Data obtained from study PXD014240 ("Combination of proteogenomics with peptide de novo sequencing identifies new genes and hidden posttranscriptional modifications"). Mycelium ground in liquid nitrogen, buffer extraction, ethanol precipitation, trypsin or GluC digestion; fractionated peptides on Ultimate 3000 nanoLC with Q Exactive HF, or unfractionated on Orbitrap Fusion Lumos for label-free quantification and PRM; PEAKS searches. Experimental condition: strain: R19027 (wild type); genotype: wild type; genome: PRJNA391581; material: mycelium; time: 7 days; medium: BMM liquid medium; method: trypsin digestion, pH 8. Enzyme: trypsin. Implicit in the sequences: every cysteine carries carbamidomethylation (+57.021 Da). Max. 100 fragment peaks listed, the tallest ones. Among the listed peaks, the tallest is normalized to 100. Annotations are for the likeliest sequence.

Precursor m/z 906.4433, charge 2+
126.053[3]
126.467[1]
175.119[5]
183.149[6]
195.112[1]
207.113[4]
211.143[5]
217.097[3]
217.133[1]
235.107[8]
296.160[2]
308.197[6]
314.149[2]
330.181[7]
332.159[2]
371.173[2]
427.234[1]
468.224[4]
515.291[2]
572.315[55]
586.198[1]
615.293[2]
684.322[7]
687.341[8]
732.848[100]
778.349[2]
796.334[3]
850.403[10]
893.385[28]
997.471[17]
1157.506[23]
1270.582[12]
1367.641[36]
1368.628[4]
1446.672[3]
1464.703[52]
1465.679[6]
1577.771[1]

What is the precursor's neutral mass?
From (m/z − 1.00728) × 2 we get 1810.872 Da.

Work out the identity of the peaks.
{"y1": 175.119, "IP-CO internal": 183.149, "PP internal": 195.112, "a2": 207.113, "IP internal": 211.143, "b2-H2O": 217.097, "b2": 235.107, "IPP internal": 308.197, "b3-H2O": 330.181, "PLC internal": 371.173, "b4-H2O": 427.234, "PPLC internal": 468.224, "y5": 515.291, "y6": 572.315, "CFYD internal": 586.198, "PPLCF internal": 615.293, "y12 2+": 684.322, "y7": 687.341, "y13 2+": 732.848, "PLCFYD internal": 796.334, "y8": 850.403, "y9": 997.471, "y10": 1157.506, "y11": 1270.582, "y12": 1367.641, "y13-H2O": 1446.672, "y13": 1464.703, "y14": 1577.771}

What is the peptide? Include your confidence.
FSIPPLCFYDGPSGVR (high, 99%)

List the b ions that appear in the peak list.
b2.

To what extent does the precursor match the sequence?
Using the theoretical m/z of 906.4429, one obtains an error of +0.4 ppm.

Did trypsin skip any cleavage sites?
No missed cleavages.

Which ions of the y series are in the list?
y1, y5, y6, y7, y8, y9, y10, y11, y12, y13 and y14.